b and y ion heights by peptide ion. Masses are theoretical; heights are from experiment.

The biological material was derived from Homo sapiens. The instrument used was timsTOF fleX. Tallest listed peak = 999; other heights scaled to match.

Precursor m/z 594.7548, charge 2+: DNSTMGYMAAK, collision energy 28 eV
  959.432:999 <y(9)>
  872.400:865 <y(8)>
  771.353:853 <y(7)>
  418.157:731 <b(4)>
  640.312:670 <y(6)>
  289.187:426 <y(3)>
  583.291:280 <y(5)>

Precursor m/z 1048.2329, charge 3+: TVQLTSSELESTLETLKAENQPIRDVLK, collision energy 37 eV
  329.182:999 <b(3)>
  1407.758:732 <y(25)(2+)>
  1092.597:720 <y(19)(2+)>
  1351.216:685 <y(24)(2+)>
  959.504:662 <b(9)>
  1257.153:500 <b(23)(2+)>
  442.266:488 <b(4)>
  1257.177:465 <y(22)(2+)>
  1149.139:418 <y(20)(2+)>
  840.530:395 <y(7)>
  543.314:116 <b(5)>

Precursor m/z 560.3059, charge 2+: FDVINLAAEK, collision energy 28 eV
  645.357:999 <y(6)>
  857.509:896 <y(8)>
  531.314:779 <y(5)>
  972.536:779 <y(9)>
  362.171:632 <b(3)>
  758.441:500 <y(7)>

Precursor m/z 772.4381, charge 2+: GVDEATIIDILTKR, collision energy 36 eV
  858.541:999 <y(7)>
  1072.672:380 <y(9)>
  745.457:375 <y(6)>
  630.430:372 <y(5)>
  404.262:280 <y(3)>
  971.625:264 <y(8)>
  1140.615:206 <b(11)>
  472.204:198 <b(5)>
  1143.710:198 <y(10)>
  517.346:181 <y(4)>
  1272.752:179 <y(11)>
  303.214:160 <y(2)>
  799.420:145 <b(8)>
  686.336:126 <b(7)>
  1387.779:121 <y(12)>
  272.124:106 <b(3)>
  573.251:104 <b(6)>
  914.447:90 <b(9)>
  401.167:87 <b(4)>
  1027.531:56 <b(10)>

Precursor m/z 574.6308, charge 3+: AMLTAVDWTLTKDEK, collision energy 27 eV
  703.862:999 <y(12)(2+)>
  568.285:464 <y(9)(2+)>
  834.457:464 <y(7)>
  760.404:445 <y(13)(2+)>
  888.428:419 <b(8)>
  653.338:348 <y(11)(2+)>
  620.325:335 <y(5)>
  989.476:258 <b(9)>
  733.409:245 <y(6)>
  417.217:174 <b(4)>
  391.182:148 <y(3)>
  702.349:135 <b(7)>
  519.277:58 <y(4)>

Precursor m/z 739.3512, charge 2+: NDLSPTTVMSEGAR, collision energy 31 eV
  1048.509:999 <y(10)>
  650.293:696 <y(6)>
  343.161:682 <b(3)>
  828.410:482 <b(8)>
  951.456:462 <y(9)>
  430.193:407 <b(4)>
  749.361:400 <y(7)>
  628.294:358 <b(6)>
  519.252:344 <y(5)>
  1135.541:276 <y(11)>
  850.409:186 <y(8)>
  729.341:172 <b(7)>
  1248.625:165 <y(12)>
  1046.482:83 <b(10)>

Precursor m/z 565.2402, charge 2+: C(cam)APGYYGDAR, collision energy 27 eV
  898.405:999 <y(8)>
  744.331:335 <y(6)>
  246.156:315 <y(2)>
  801.353:276 <y(7)>
  581.268:261 <y(5)>
  386.149:256 <b(4)>
  712.276:212 <b(6)>
  969.442:167 <y(9)>
  549.213:103 <b(5)>

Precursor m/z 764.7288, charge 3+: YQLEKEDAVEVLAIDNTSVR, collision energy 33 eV
  709.364:999 <b(12)(2+)>
  652.822:990 <b(11)(2+)>
  691.337:928 <y(6)>
  804.421:910 <y(7)>
  791.393:883 <b(6)>
  494.775:758 <y(9)(2+)>
  489.232:749 <b(8)(2+)>
  538.767:705 <b(9)(2+)>
  875.458:535 <y(8)>
  453.714:526 <b(7)(2+)>
  744.883:464 <b(13)(2+)>
  1076.526:464 <b(9)>
  603.288:455 <b(10)(2+)>
  361.219:446 <y(3)>
  534.256:437 <b(4)>
  988.542:419 <y(9)>
  977.457:375 <b(8)>
  906.420:357 <b(7)>
  1304.637:357 <b(11)>
  1205.568:312 <b(10)>
  576.310:303 <y(5)>
  1216.653:98 <y(11)>

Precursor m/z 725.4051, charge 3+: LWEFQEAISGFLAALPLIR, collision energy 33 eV
  1017.504:999 <b(8)>
  611.424:779 <y(5)>
  1161.557:558 <b(10)>
  753.498:534 <y(7)>
  1421.710:418 <b(12)>
  576.282:407 <b(4)>
  833.383:395 <b(6)>
  682.461:349 <y(6)>
  1013.651:267 <y(9)>
  866.582:232 <y(8)>
  904.420:128 <b(7)>
  498.340:116 <y(4)>

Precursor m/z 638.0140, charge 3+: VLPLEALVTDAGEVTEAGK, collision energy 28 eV
  733.373:999 <y(7)>
  539.257:987 <y(11)(2+)>
  850.441:729 <y(17)(2+)>
  505.262:705 <y(5)>
  604.330:646 <y(6)>
  552.339:623 <b(5)>
  275.171:552 <y(3)>
  623.376:552 <b(6)>
  736.460:529 <b(7)>
  835.529:458 <b(8)>
  1176.574:400 <y(12)>
  976.458:353 <y(10)>
  790.394:329 <y(8)>
  1077.506:235 <y(11)>
  861.431:223 <y(9)>
  1122.641:106 <b(11)>